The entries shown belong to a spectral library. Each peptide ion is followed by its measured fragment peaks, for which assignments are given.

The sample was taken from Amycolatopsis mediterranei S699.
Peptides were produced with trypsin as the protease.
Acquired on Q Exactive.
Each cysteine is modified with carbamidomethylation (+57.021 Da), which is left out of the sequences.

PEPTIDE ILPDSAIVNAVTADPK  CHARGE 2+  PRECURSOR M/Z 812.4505
129.1020	7	y1-H2O
136.0753	9	?
147.1124	8	y1
159.0911	7	?
178.0533	9	?
185.0915	8	internal PD-CO
185.1643	12	internal IV-CO
199.1801	54	a2
213.0873	34	internal PD
213.1584	6	internal IV
226.1553	6	y2-H2O
227.1754	20	b2
244.1648	100	y2
300.1186	38	internal PDS
353.1460	26	?
359.1954	8	y3
371.1555	57	internal PDSA
432.2523	6	?
456.2444	19	?
482.2456	6	?
484.2398	45	internal PDSAI
531.2676	19	y5
565.2994	6	?
583.3033	10	internal PDSAIV
597.3204	7	b6
630.3427	9	y6
671.3340	7	?
690.3561	7	y14-H2O^2
699.3682	34	y14^2
701.3749	9	y7
768.3780	7	?
815.4288	46	y8
914.4964	65	y9
915.4865	32	?
1027.5687	24	y10
1077.5256	34	?
1154.5542	26	?
1185.6342	27	y12
1397.7037	24	y14
How sure: very high, 99%